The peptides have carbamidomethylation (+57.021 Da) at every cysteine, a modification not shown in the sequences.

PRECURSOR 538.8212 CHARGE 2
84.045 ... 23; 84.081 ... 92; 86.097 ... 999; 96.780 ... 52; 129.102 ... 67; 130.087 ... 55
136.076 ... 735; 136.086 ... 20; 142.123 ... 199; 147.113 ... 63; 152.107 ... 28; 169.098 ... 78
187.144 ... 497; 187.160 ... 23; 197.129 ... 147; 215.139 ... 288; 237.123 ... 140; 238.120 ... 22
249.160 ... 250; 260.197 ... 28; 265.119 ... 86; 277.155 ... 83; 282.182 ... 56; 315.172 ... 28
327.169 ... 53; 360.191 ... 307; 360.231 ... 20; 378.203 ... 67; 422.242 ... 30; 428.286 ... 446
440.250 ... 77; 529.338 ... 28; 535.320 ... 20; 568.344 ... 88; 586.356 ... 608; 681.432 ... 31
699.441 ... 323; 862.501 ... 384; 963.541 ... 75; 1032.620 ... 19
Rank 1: ITYLGTPAIK
Assignment confidence: 0.99
Modifications: none | Molecular formula: C51H85N11O14 | Share of listed intensity explained: 90% | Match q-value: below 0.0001 | Protein: Aldose 1-epimerase (galM, P39840) | Protein positions: 8-17 | Species: Bacillus subtilis | Measured neutral mass: 1075.628 Da | Order not shown by the fragments: I1-T2, P7-A8
What each peak is:
immonium L/I: 86.097
immonium Y: 136.076
y6: 586.356
a2: 187.144
y4: 428.286
y8: 862.501
y7: 699.441
b3-H2O: 360.191
b2: 215.139
YL-CO internal: 249.160
b2-H2O: 197.129
TY-CO internal: 237.123
immonium K-NH3: 84.081
y6-H2O: 568.344
TY internal: 265.119
YL internal: 277.155
PA internal: 169.098
b3: 378.203
y1-H2O: 129.102
y1: 147.113
PAI internal: 282.182
y1-NH3: 130.087
y7-H2O: 681.432
y5: 529.338
y2: 260.197

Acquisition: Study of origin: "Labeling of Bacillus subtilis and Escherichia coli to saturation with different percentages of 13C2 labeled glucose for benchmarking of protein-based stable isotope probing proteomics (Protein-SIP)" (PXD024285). Organisms in this study: Escherichia coli and Bacillus subtilis subsp. subtilis 6051-HGW. Conditions of this sample: strain: ATCC 6051; material: cells; medium: Bacillus minimal medium with glucose; treatment: glucose-2-13C labeling; dose: 0% 13C2 glucose (natural abundance). Protease for the digest: trypsin. Fragmentation by HCD; spectra measured on Q Exactive Plus.